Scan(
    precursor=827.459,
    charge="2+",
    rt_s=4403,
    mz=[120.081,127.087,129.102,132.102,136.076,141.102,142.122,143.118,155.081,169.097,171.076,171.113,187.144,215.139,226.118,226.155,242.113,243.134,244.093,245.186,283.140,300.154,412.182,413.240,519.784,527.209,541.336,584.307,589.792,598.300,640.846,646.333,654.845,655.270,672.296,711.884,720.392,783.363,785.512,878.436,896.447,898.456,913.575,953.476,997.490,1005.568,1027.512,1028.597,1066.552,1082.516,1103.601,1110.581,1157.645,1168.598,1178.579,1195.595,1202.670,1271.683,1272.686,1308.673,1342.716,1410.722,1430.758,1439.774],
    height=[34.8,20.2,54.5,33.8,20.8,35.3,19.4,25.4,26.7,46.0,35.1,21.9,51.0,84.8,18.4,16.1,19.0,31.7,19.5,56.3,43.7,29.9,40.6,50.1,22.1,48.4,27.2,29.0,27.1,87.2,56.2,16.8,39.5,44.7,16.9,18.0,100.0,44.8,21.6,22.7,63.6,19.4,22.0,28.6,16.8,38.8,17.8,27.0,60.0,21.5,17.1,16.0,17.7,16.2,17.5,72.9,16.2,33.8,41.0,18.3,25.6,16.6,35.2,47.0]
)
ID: LTPANEDQKIGIEII [very strong, 99%]
Modified residues: none
Chemical formula: C73H124N18O25
Monoisotopic mass: 1652.8985 Da
Matched intensity: 44%
Bonds covered: 13 of 14
Protein match: 60 kDa heat shock protein, mitochondrial (HSPD1, P10809)
Organism: Homo sapiens
Measured neutral mass: 1652.903 Da
Order taken from the database: L1-T2
Peaks accounted for: 132.102 -> y1 | 187.144 -> a2 | 215.139 -> b2 | 245.186 -> y2 | 283.140 -> int(PAN) | 300.154 -> int(GIE) | 412.182 -> int(PANE) | 413.240 -> int(IGIE) | 527.209 -> int(PANED) | 584.307 -> b11(2+) | 640.846 -> b12(2+) | 655.270 -> int(PANEDQ) | 711.884 -> y13-17(2+) | 720.392 -> y13(2+) | 785.512 -> y7 | 913.575 -> y8 | 997.490 -> b9 | 1028.597 -> y9 | 1110.581 -> b10 | 1157.645 -> y10 | 1271.683 -> y11 | 1272.686 -> y11 isotope | 1342.716 -> y12 | 1439.774 -> y13

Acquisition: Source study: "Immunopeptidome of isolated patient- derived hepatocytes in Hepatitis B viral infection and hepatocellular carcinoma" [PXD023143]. Sample organism: Homo sapiens. Conditions of this sample: extract: HLA-I bound peptides (immunoprecipitation). No protease digestion was performed before the peptides were measured. Mass spectrometer: Orbitrap Fusion Lumos. Fragmentation method: HCD.